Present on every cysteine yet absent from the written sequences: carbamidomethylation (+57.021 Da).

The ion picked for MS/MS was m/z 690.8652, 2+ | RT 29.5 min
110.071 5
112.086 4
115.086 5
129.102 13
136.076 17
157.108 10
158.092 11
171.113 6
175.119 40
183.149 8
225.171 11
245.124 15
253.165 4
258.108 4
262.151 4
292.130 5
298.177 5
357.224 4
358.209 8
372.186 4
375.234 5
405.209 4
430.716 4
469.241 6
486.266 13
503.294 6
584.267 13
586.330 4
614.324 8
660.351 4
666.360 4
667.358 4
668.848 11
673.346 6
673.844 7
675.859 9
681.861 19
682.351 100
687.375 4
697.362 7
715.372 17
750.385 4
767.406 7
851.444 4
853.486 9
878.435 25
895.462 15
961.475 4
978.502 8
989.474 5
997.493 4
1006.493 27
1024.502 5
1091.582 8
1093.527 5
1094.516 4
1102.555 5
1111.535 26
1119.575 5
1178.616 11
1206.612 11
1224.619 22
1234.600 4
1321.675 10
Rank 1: RISEQTYQLSR, probability 99%
Mods: none
Explained intensity: 78%
Organism: Homo sapiens
Neutral mass: 1379.716 Da
Stretches of unproven order: none
Peak annotations: 175.119 y1; 262.151 y2; 375.234 y3; 503.294 y4; 666.360 y5; 767.406 y6; 895.462 y7; 1024.502 y8; 1111.535 y9; 1224.619 y10; 357.224 b3; 486.266 b4; 614.324 b5; 715.372 b6; 878.435 b7; 1006.493 b8; 1119.575 b9; 1206.612 b10; 157.108 y1-H2O; 158.092 y1-NH3; 245.124 y2-NH3; 358.209 y3-NH3; 1093.527 y9-H2O; 1094.516 y9-NH3; 253.165 b2-NH3; 469.241 b4-NH3; 697.362 b6-H2O; 430.716 b7-H2O++; 989.474 b8-NH3; 1102.555 b9-NH3; 586.330 a5; 687.375 a6; 978.502 a8; 1091.582 a9; 1178.616 a10; 681.861 parent-H2O++; 682.351 parent-NH3++; 258.108 int. EQ; 292.130 int. YQ; 405.209 int. YQL; 112.086 imm. R-NH3; 136.076 imm. Y

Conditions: The sample was taken from Homo sapiens. The sample: clinical group: histologically normal; time: adult; material: frontal cortex; extract: basic reversed-phase peptide fractionation; method: basic reversed-phase fractionation, LTQ Orbitrap Elite; fraction: 10. Tandem mass spectra were obtained by HCD.